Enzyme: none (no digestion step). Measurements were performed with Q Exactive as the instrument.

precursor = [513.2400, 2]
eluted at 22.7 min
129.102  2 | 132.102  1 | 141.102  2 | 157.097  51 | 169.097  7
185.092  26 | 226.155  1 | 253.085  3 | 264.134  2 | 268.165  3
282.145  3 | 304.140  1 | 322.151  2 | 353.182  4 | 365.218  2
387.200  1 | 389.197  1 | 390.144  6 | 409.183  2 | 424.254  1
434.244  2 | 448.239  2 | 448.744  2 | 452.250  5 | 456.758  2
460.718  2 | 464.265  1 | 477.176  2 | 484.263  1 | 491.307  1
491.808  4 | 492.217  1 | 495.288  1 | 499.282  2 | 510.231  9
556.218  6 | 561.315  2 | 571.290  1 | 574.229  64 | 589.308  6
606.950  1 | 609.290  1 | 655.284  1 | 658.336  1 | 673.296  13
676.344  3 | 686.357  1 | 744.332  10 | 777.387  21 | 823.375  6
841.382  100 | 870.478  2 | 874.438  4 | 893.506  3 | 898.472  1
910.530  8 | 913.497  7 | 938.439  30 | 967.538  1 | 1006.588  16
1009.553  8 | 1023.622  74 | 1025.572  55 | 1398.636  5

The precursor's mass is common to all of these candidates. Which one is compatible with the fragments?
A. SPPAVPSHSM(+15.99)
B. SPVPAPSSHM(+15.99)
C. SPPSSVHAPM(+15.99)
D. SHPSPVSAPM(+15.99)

Candidate A.

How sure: near certain, 99%
Identified fragments: y8 = 841.382, y5 = 574.229, a2 = 157.097, y9 = 938.439, b2 = 185.092, y8-64 = 777.387, y6 = 673.296, y7 = 744.332, y5-64 = 510.231, int. PA = 169.097, y5-18 = 556.218, y8-18 = 823.375, int. PAVPSH = 589.308, y3 = 390.144, b5 = 452.250, b4 = 353.182, y9-64 = 874.438, y2 = 253.085, b3 = 282.145, int. PAV = 268.165, int. PSH = 322.151, int. PA-28 = 141.102, int. PPAV = 365.218, y9-18^2 = 460.718, y4 = 477.176, int. PSHS = 409.183, b3-18 = 264.134, b5-18 = 434.244, a5 = 424.254, int. PSH-18 = 304.140, b8^2 = 387.200, y6-18 = 655.284